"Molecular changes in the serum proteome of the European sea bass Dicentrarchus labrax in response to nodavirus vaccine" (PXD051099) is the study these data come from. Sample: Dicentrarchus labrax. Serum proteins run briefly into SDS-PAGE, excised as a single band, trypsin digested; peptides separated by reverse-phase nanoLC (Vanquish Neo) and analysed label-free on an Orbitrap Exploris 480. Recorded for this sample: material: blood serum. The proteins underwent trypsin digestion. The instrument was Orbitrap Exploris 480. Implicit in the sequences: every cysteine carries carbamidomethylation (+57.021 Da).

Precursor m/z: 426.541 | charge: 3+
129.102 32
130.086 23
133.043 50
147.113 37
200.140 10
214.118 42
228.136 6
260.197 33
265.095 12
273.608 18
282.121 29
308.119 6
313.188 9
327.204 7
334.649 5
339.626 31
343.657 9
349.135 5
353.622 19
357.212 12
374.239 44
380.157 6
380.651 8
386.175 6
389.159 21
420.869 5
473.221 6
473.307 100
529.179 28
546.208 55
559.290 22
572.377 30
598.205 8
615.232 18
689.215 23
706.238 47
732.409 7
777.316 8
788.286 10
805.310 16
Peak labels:
473.307  y4
546.208  b5
133.043  a1
706.238  b6
374.239  y3
214.118  int(VN)
147.113  y1
260.197  y2
129.102  y1-H2O
572.377  y5
529.179  b5-NH3
689.215  b6-NH3
130.086  y1-NH3
559.290  y10++
353.622  b6++
273.608  b5++
805.310  b7
265.095  b5-NH3++
357.212  y3-NH3
200.140  int(NL-CO)
788.286  b7-NH3
313.188  int(VVN)
777.316  a7
732.409  y6
327.204  int(VNL)
386.175  int(GRGD)
228.136  int(NL)
420.869  parent-NH3+++
Call: CGRGDCVVNLK (0.99)
Modifications: only the fixed ones | Formula: C50H88N18O17S2 | Matched intensity: 82% | Bond coverage: 7 of 10 | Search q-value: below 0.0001